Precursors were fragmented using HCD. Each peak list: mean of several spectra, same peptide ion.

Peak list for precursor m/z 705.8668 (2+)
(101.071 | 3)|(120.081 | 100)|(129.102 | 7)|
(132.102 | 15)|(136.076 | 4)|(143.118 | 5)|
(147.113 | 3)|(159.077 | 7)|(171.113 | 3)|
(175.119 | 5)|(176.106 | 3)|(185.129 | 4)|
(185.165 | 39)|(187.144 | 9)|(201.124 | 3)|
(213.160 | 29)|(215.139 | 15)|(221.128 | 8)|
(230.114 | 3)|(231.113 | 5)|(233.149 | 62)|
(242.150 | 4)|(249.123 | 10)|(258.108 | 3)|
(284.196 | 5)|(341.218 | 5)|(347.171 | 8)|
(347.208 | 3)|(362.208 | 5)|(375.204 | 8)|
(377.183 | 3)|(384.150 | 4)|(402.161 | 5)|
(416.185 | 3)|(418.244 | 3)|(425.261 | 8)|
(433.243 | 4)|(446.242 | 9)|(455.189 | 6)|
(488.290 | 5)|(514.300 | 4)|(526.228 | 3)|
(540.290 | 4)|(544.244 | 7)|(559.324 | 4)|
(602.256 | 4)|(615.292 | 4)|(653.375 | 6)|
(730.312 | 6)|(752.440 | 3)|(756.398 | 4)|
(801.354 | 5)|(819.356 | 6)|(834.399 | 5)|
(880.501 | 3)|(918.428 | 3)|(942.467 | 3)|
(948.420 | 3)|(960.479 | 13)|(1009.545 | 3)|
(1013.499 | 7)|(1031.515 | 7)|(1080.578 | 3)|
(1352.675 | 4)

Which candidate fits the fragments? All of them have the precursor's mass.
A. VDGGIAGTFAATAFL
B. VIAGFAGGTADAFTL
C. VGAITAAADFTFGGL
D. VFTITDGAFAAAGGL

Selected: B, VIAGFAGGTADAFTL. Matched b and y ions stand at 2 for A, 9 for B, 2 for C and 1 for D.

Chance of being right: 99%
Fragment assignments: 120.081 is immonium F; 132.102 is y1; 159.077 is int(GT); 185.129 is int(IA); 185.165 is a2; 213.160 is b2; 215.139 is y2-H2O; 221.128 is int(FT-CO); 230.114 is int(GTA); 231.113 is int(FT-H2O); 233.149 is y2; 242.150 is int(IAG); 249.123 is int(FT); 258.108 is int(ADA); 284.196 is b3; 341.218 is b4; 347.171 is int(AGFA); 362.208 is y3-H2O; 433.243 is y4-H2O; 488.290 is b5; 559.324 is b6; 756.398 is b9-H2O; 834.399 is y9-H2O; 942.467 is b11-H2O; 960.479 is b11; 1013.499 is b12-H2O; 1031.515 is b12